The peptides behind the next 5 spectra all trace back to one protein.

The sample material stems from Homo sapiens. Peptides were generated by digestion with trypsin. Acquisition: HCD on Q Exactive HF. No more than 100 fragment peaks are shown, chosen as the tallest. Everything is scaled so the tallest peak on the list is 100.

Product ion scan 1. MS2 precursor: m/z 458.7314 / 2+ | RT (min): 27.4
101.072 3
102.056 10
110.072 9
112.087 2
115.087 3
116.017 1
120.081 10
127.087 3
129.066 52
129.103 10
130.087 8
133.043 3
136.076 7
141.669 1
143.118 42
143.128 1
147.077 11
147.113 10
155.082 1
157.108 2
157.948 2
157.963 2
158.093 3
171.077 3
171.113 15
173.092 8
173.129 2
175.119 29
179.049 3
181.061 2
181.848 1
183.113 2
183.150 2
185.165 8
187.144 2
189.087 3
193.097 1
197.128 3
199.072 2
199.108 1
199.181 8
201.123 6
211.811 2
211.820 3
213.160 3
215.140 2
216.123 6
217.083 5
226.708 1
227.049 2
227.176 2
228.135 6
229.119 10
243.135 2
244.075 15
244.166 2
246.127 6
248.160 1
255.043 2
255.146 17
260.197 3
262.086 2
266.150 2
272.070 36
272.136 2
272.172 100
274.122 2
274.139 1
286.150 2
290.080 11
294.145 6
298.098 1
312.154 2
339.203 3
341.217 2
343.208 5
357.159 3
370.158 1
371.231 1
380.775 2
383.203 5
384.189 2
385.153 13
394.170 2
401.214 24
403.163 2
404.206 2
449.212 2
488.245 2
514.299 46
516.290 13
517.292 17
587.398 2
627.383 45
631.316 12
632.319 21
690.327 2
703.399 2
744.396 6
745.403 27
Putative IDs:
1. EC[Carbamidomethyl]LLEPR, 98%
Ion assignments: a1 102.06, immonium R-NH3 112.09, immonium C(cam) 133.04, y1-H2O 157.11, y1-NH3 158.09, y1 175.12, internal LL-CO 199.18, internal LE-CO 215.14, internal LL 227.18, internal LE 243.14, internal C[Carbamidomethyl]L-CO 246.13, y2-NH3 255.15, a2 262.09, b2-H2O 272.07, y2 272.17, internal C[Carbamidomethyl]L 274.12, b2 290.08, y3-H2O 383.20, y3-NH3 384.19, b3-H2O 385.15, y3 401.21, b3 403.16, y4 514.30, y5 627.38

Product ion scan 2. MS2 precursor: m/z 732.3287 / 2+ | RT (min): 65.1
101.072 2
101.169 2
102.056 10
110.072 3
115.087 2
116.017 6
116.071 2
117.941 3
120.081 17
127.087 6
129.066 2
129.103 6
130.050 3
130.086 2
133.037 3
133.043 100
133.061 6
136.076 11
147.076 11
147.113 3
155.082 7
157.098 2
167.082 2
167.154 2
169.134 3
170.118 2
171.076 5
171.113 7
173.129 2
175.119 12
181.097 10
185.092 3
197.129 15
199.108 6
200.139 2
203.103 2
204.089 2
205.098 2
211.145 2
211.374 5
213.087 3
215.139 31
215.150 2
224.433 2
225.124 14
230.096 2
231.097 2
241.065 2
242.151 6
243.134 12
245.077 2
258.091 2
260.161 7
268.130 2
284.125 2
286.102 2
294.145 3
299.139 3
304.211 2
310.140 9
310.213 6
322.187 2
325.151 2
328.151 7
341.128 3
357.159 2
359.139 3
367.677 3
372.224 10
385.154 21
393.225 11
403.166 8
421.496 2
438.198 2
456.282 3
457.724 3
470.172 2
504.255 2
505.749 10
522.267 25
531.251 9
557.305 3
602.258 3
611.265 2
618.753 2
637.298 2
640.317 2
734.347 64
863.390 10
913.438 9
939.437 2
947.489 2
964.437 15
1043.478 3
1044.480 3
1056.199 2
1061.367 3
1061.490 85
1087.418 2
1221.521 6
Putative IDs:
1. ELC[Carbamidomethyl]PTEPDEAFR, 99%
Ion assignments: a1 102.06, immonium F 120.08, immonium C(cam) 133.04, internal PT-CO 171.11, y1 175.12, internal PT-H2O 181.10, internal PD-CO 185.09, internal PT 199.11, internal TE-CO 203.10, internal PD 213.09, a2 215.14, b2-H2O 225.12, internal C[Carbamidomethyl]P-CO 230.10, internal TE 231.10, b2 243.13, internal DE 245.08, internal C[Carbamidomethyl]P 258.09, internal PTE-H2O 310.14, y2 322.19, internal PTE 328.15, internal C[Carbamidomethyl]PT-H2O 341.13, internal C[Carbamidomethyl]PT 359.14, y6++ 367.68, b3-H2O 385.15, y3 393.23, b3 403.17, y4-H2O 504.26, y4 522.27, y9++ 531.25, y10-H2O++ 602.26, y10++ 611.27, y5 637.30, y6 734.35, y7 863.39, y8 964.44, y9-H2O 1043.48, y9-H2O isotope 1044.48, y9 1061.49, y10 1221.52

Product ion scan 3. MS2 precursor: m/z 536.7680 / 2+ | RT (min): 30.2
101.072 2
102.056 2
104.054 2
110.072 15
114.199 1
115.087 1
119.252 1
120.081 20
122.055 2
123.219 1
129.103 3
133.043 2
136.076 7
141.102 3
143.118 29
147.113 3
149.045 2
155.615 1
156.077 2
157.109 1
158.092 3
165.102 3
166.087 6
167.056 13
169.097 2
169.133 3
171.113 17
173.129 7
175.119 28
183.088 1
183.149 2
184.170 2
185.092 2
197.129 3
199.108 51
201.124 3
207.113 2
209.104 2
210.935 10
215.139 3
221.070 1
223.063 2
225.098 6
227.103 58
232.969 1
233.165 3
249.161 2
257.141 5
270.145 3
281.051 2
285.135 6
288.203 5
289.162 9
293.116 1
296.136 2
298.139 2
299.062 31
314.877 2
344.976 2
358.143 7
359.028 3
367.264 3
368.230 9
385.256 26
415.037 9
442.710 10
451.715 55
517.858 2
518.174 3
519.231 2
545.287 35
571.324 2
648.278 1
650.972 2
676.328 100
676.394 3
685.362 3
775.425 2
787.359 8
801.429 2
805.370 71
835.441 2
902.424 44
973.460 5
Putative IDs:
1. VAPEMC[Carbamidomethyl]PIR, 99%
Ion assignments: immonium E 102.06, immonium M 104.05, immonium C(cam) 133.04, internal AP-CO 141.10, a2 143.12, y1-H2O 157.11, y1-NH3 158.09, internal AP 169.10, b2 171.11, y1 175.12, internal PE-CO 199.11, internal PE 227.10, y2 288.20, internal APE 298.14, internal PEM 358.14, y3-NH3 368.23, y3 385.26, y7-H2O++ 442.71, y7++ 451.72, internal PEMC[Carbamidomethyl] 518.17, y4 545.29, y5 676.33, y6-H2O 787.36, y6 805.37, y7 902.42, y8 973.46

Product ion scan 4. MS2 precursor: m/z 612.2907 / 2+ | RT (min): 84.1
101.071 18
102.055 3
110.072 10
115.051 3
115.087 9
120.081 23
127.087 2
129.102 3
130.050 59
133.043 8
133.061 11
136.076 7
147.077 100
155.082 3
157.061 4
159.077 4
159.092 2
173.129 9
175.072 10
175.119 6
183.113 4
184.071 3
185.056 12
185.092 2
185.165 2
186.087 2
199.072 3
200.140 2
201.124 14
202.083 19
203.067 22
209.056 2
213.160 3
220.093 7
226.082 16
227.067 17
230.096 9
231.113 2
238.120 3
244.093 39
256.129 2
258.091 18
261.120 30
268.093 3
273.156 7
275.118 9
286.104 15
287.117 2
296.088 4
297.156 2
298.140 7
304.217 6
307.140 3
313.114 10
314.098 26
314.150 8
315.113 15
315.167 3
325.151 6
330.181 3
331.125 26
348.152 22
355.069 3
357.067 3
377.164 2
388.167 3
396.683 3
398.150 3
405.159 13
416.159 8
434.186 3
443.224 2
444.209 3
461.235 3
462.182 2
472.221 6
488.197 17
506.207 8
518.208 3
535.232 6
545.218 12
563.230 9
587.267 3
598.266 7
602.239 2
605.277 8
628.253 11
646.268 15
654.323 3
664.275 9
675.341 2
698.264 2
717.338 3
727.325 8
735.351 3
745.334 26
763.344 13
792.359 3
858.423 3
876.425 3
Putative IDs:
1. TGPC[Carbamidomethyl]FTVISNQ, 99%
Ion assignments: immonium Q 101.07, immonium F 120.08, internal GP-CO 127.09, y1-NH3 130.05, immonium C(cam) 133.04, y1 147.08, internal GP 155.08, b2 159.08, internal TV-CO 173.13, internal TV-H2O 183.11, internal SN-H2O 184.07, internal VI-CO 185.17, internal TV 201.12, internal SN 202.08, internal VI 213.16, internal PC[Carbamidomethyl]-CO 230.10, b3-H2O 238.12, y2-NH3 244.09, b3 256.13, internal PC[Carbamidomethyl] 258.09, y2 261.12, internal ISN-H2O 297.16, internal GPC[Carbamidomethyl] 315.11, internal ISN 315.17, y3-NH3 331.13, y3 348.15, a4 388.17, b4-H2O 398.15, internal PC[Carbamidomethyl]F 405.16, b4 416.16, y4-H2O 443.22, y4-NH3 444.21, y4 461.24, internal GPC[Carbamidomethyl]F 462.18, internal PC[Carbamidomethyl]FT 506.21, a5 535.23, b5-H2O 545.22, b5 563.23, internal PC[Carbamidomethyl]FTV 605.28, b6-H2O 646.27, b6 664.28, a7 735.35, b7-H2O 745.33, b7 763.34, b8-H2O 858.42, b8 876.43

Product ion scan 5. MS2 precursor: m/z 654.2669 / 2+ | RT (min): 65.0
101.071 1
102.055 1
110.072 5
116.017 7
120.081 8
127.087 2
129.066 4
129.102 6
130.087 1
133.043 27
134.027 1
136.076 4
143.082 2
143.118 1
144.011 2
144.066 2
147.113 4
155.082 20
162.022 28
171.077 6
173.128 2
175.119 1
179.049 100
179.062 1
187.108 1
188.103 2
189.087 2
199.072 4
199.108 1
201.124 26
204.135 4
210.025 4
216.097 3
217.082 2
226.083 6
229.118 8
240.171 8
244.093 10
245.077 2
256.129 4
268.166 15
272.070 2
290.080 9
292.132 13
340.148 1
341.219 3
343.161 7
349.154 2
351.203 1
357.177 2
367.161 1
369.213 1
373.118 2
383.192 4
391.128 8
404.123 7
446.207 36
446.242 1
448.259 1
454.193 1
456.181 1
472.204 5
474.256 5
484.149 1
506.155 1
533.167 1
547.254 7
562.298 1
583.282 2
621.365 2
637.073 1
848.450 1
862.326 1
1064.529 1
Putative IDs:
1. DINEC[Carbamidomethyl]ETPGIC[Carbamidomethyl], 99%
Ion assignments: immonium E 102.06, internal PG-CO 127.09, immonium C(cam) 133.04, internal PG 155.08, y1 179.05, internal TP 199.11, a2 201.12, internal NE-CO 216.10, internal NE-H2O 226.08, b2 229.12, internal NE 244.09, internal TPG 256.13, internal PGI 268.17, internal EC[Carbamidomethyl]-H2O 272.07, internal EC[Carbamidomethyl] 290.08, y2 292.13, b3 343.16, y3 349.15, internal INE 357.18, internal TPGI 369.21, internal C[Carbamidomethyl]ET-H2O 373.12, internal C[Carbamidomethyl]ET 391.13, internal NEC[Carbamidomethyl] 404.12, y4 446.21, b4-H2O 454.19, b4 472.20, internal NEC[Carbamidomethyl]E 533.17, y5 547.25, b7 862.33

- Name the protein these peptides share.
  Fibrillin-1 (FBN1, P35555).